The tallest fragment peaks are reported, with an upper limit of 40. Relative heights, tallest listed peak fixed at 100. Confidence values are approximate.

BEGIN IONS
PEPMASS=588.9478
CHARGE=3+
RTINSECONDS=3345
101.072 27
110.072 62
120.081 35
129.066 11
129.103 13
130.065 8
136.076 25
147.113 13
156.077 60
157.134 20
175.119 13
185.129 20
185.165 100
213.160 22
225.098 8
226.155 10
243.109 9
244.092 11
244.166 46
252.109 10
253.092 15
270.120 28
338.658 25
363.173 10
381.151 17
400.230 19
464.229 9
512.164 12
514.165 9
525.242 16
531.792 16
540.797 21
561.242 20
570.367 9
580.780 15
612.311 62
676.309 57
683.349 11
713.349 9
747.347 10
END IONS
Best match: unidentified
Measured neutral mass: 1763.822 Da

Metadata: The sample was obtained from Arabidopsis thaliana. enzyme=trypsin. Measured on Q Exactive HF (HCD).